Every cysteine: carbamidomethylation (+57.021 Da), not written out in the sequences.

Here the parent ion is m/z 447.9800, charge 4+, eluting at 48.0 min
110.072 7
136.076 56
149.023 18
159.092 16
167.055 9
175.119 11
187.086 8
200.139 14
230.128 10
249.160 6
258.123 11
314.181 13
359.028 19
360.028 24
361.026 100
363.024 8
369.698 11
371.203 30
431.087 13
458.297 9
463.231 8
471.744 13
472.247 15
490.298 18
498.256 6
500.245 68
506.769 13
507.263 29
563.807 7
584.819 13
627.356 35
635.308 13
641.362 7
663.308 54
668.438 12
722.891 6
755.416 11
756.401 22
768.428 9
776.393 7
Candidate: RVDEYLAWQ[Deamidated]HTTLR
P(correct): 99%
PTMs: deamidation on Q9; Error: -2.6 ppm; Backbone bonds with an ion: 9 of 13; Source protein: Glutathione S-transferase theta-1 (GSTT1, P30711); Organism: Homo sapiens; Measured neutral mass: 1787.891 Da; Residues whose order the peaks leave open: R1-D3, T11-L13
Ion assignments:
immonium H: 110.072
immonium Y: 136.076
immonium W: 159.092
y1: 175.119
internal AW-CO: 230.128
internal AW: 258.123
y5++: 314.181
y6-H2O++: 369.698
b3: 371.203
y7-NH3++: 463.231
y7++: 471.744
y4: 490.298
y8-H2O++: 498.256
b4: 500.245
y8++: 507.263
y9++: 563.807
y5: 627.356
b5: 663.308
y6: 756.401
b6: 776.393

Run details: Derived from Homo sapiens. Precursor fragmentation: HCD.